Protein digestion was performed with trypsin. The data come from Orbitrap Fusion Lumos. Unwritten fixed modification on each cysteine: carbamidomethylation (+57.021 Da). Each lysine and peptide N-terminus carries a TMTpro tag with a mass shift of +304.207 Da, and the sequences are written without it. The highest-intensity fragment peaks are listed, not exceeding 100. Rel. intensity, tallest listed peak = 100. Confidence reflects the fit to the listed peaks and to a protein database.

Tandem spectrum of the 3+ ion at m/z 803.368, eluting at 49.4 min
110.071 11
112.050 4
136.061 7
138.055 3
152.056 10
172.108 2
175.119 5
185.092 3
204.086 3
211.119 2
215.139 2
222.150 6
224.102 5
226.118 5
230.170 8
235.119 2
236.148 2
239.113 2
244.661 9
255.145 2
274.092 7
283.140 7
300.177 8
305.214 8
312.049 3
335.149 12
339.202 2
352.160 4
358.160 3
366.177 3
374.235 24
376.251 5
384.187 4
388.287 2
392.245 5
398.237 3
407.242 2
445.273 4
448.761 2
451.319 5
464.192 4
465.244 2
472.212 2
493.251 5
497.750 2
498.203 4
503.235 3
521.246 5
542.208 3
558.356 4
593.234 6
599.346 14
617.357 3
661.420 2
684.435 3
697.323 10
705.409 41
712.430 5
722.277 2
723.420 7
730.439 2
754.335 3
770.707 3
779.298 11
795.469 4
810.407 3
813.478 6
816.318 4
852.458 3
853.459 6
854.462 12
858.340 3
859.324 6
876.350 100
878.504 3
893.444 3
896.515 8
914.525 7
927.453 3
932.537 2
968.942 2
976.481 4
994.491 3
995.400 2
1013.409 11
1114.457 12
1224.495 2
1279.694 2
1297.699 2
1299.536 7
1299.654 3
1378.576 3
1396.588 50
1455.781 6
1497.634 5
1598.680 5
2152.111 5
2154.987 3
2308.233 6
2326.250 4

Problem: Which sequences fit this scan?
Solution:
1. S[+79.9663]PQLTTPGQTHPGEEECR - very high

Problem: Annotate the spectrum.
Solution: 175.119 is y1+ | 335.149 is y2+ | 464.192 is y3+ | 593.234 is y4+ | 722.277 is y5+ | 779.298 is y6+ | 876.350 is y7+ | 1013.409 is y8+ | 1114.457 is y9+ | 1299.536 is y11+ | 1396.588 is y12+ | 1497.634 is y13+ | 1598.680 is y14+ | 968.942 is y17++ | 472.212 is b1+ | 697.323 is b3+ | 810.407 is b4+ | 858.340 is y7-H2O+ | 859.324 is y7-NH3+ | 995.400 is y8-H2O+ | 498.203 is y8-H2O++ | 1224.495 is y10-H2O+ | 1378.576 is y12-H2O+ | 599.346 is b3-H3PO4+ | 712.430 is b4-H3PO4+ | 813.478 is b5-H3PO4+ | 893.444 is b5-H2O+ | 914.525 is b6-H3PO4+ | 994.491 is b6-H2O+ | 1297.699 is b10-H3PO4+ | 770.707 is precursor-H3PO4+++ | 211.119 is int(TH-CO) | 215.139 is int(LT) | 226.118 is int(PQ) | 235.119 is int(HP) | 239.113 is int(TH) | 283.140 is int(PGQ) | 339.202 is int(PQL) | 384.187 is int(TPGQ) | 521.246 is int(PGQTH) | 542.208 is int(PGEEE) | 110.071 is imm(H) | 305.214 is cleaved tag

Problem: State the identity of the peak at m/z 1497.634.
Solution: Peak m/z 1497.634 -> y13+: the last 13 residues (TPGQTHPGEEECR), charge 1+.

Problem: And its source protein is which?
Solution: Histone-lysine N-methyltransferase SETD5 (Setd5, Q5XJV7), residues 865 to 882.

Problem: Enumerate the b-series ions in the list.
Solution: b1, b3 and b4.